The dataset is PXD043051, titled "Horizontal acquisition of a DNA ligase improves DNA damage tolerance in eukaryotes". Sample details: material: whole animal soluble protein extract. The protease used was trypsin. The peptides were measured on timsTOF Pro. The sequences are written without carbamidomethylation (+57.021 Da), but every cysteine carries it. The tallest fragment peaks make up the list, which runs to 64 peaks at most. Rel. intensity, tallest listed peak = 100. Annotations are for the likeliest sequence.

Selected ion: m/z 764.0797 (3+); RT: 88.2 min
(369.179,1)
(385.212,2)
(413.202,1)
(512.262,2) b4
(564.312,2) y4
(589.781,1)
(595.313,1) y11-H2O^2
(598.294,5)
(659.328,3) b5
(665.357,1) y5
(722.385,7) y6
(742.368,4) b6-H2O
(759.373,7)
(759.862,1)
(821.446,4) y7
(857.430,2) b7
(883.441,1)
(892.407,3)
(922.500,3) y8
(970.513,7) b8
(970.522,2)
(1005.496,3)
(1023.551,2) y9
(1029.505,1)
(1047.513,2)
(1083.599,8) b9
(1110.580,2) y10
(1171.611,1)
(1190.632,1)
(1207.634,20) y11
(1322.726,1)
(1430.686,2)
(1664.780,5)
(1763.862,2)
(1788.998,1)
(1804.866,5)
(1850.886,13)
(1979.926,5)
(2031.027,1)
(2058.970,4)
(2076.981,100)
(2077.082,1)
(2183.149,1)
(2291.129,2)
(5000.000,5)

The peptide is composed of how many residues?
It has 20 residues.

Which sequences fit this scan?
NHFLFTPLLPSTTVGTLEFR, 99%

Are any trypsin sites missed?
No, none.

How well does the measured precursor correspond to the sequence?
Error +0.7 ppm vs. calculated m/z 764.0792.

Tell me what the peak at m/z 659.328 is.
The signal at m/z 659.328 corresponds to b5, namely the first 5 residues (NHFLF), charge 1+.